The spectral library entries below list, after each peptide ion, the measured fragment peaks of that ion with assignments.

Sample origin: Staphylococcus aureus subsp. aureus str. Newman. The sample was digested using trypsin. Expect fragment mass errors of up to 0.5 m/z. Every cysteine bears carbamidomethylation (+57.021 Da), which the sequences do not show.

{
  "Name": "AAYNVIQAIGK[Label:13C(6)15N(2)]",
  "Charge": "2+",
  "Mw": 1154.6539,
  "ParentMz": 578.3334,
  "peak_mz": [185.22,194.04,201.17,212.11,213.10,229.12,278.19,314.32,324.26,325.32,339.27,341.36,357.26,396.35,420.20,427.36,428.30,444.96,495.47,496.31,502.41,507.28,519.31,524.30,551.69,556.37,560.44,569.12,603.58,632.38,637.49,657.35,660.60,688.61,694.85,696.71,736.59,743.46,744.49,746.12,746.93,752.79,799.57,802.69,803.52,807.47,831.61,841.56,850.50,898.69,927.60,942.48,943.56,944.60,945.54,954.66,955.69,1001.67,1013.66],
  "relInt": [3,2,2,7,3,1,1,2,1,2,1,1,4,7,1,1,3,2,100,7,7,27,13,9,10,4,5,16,4,5,32,3,4,13,19,7,8,27,10,34,6,7,4,33,7,3,3,3,8,2,3,2,26,27,2,4,1,2,4],
  "ann": ["","","","y2","","","a3","","","y3","","","","y4","b4","","","","","","b5-NH3","y9++ or y5-NH3","b5","y5","","","","","","b6","y6","","","","","","y7","b7-NH3","b7-NH3 13C","","","","","","","","b8","","y8","","b9-NH3","","","b9","b9 13C","","","b10","y9"]
}
ID confidence: secure, 99%

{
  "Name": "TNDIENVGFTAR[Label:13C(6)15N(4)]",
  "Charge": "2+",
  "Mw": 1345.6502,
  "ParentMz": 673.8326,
  "peak_mz": [216.15,256.17,313.15,314.21,331.08,356.34,357.21,392.30,399.28,416.21,426.36,427.37,442.15,444.19,445.27,477.83,504.33,543.06,555.19,556.29,560.31,561.33,573.39,581.58,636.65,653.29,655.47,656.43,660.43,661.41,664.63,665.39,734.26,751.38,752.36,768.45,769.37,774.44,784.31,786.38,826.30,840.72,843.37,858.51,885.51,886.71,897.61,902.72,903.54,956.59,972.73,973.51,976.51,990.49,1015.68,1016.62,1074.76,1081.75,1089.54,1091.57,1130.78,1131.61,1144.71,1162.72],
  "relInt": [3,2,3,3,20,2,13,2,4,11,2,2,2,10,2,2,14,5,6,5,10,100,13,4,4,6,19,24,15,13,47,9,3,8,7,9,22,36,4,34,9,2,5,3,3,2,3,7,69,3,2,5,2,8,2,18,2,2,2,2,2,26,2,2],
  "ann": ["b2","y2","b3-H2O","","b3","","y3","","","a4","","","","b4","b4 13C","","y4","","b5-H2O","","","y5","b5","","","","","","y6","","prec-H2O++","","","","","b7-H2O","b7-NH3","y7","","b7","b8-NH3","","b8","","y8-H2O","","","","y8","","","b9-NH3","","b9","","y9","","","","b10","","y10","","b11"]
}
ID confidence: secure, 99%

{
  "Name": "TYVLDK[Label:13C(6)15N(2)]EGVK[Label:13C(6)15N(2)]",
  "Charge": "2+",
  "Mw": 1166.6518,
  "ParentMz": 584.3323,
  "peak_mz": [185.11,193.14,237.10,262.18,265.07,270.22,272.22,311.23,319.24,364.17,369.19,370.18,371.22,381.29,386.33,402.66,414.40,438.25,440.28,449.09,452.24,485.31,499.48,516.55,533.78,550.78,554.00,566.43,567.36,572.12,575.12,576.29,624.48,628.19,650.44,660.73,673.42,690.50,691.48,692.59,717.58,737.49,740.73,741.53,766.15,775.12,794.55,798.19,803.56,804.56,825.61,826.57,857.59,885.60,902.65,903.63,904.57,915.62,922.53,956.62,1012.60,1013.62,1014.66,1031.63],
  "relInt": [2,3,58,3,39,5,3,7,3,22,3,3,3,4,3,7,3,4,12,5,77,5,7,11,24,21,12,40,12,18,64,25,6,3,4,5,5,8,47,7,12,10,14,8,26,47,15,13,17,95,35,9,10,4,17,100,3,3,3,3,3,14,3,4],
  "ann": ["","","a2","","b2","","","y3","","b3","","","","","","","","","y4","","y8++","","","","y9++","","","","","","prec-H2O++","","","","","","y6-H2O","","y6","y6 13C","","","","","","","","","","y7","","","b7","y8-H2O","","y8","y8 13C","","","","","b9","b9 13C",""]
}
ID confidence: secure, 99%

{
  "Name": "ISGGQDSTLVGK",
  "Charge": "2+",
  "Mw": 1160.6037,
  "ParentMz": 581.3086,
  "peak_mz": [173.13,185.18,186.11,201.12,204.10,207.16,228.19,298.20,303.31,313.23,329.19,330.28,346.30,347.24,363.23,367.35,403.35,409.33,432.26,443.39,450.25,458.39,517.42,524.72,536.23,558.22,559.05,563.43,564.39,572.15,572.95,604.51,661.56,684.58,699.11,708.35,709.75,710.53,719.54,732.54,740.65,746.43,758.44,827.51,830.62,833.62,843.45,845.60,847.57,849.72,859.63,904.53,933.64,934.55,940.64,943.87,944.70,958.51,961.65,1014.64,1015.77,1030.73,1033.67,1048.60],
  "relInt": [2,2,2,3,10,2,2,3,4,4,6,3,3,6,10,4,4,4,4,6,14,5,8,21,9,11,13,63,13,100,16,10,6,3,4,5,4,4,21,5,3,4,3,4,4,7,3,5,7,4,5,13,10,4,6,3,4,18,54,3,3,3,3,20],
  "ann": ["a2","","y2-H2O","b2","y2","","","","y3","","","","","","","","","","","b5","","","y5","y11++","","b6","","","","prec-H2O++","","y6","","","","","","","y7","","","b8","","","","","","","y8","","b9","y9","","","b10-H2O","","","b10","y10","","","y11-H2O","","y11"]
}
ID confidence: secure, 99%

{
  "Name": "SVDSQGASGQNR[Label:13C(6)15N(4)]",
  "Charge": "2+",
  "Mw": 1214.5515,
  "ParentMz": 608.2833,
  "peak_mz": [185.14,186.99,252.23,268.24,299.28,302.15,306.33,313.24,324.31,331.21,343.19,367.31,381.39,384.09,389.21,412.27,414.34,427.48,457.76,484.36,493.71,497.53,499.40,506.50,515.10,517.24,571.46,572.76,573.38,576.33,590.22,591.03,599.22,599.94,642.46,645.40,681.31,693.42,698.58,699.46,703.70,714.38,731.34,732.57,743.83,744.94,804.52,809.76,827.61,828.71,834.56,837.57,873.64,891.67,892.68,903.64,914.62,917.62,945.67,963.80,964.79,1012.67,1029.69,1047.81],
  "relInt": [3,3,7,5,9,10,4,4,4,7,7,6,4,4,8,6,5,6,17,32,11,9,13,20,62,17,56,30,16,16,100,66,87,22,27,8,4,4,9,92,5,8,4,10,3,4,22,3,22,5,9,3,7,17,5,6,19,6,3,15,4,9,21,3],
  "ann": ["y1","","","","y2","b3","","","","","","","","","b4","","y8++","y3","y9++","y4","","","b5-H2O","y10-H2O++","","b5","y5","","","","","","prec-H2O++","","y6","b7","","","","y7","","b8-H2O","","b8","","","","","y8","y8 13C","","","","","","","y9","b10","","","","y10-NH3","y10",""]
}
ID confidence: secure, 99%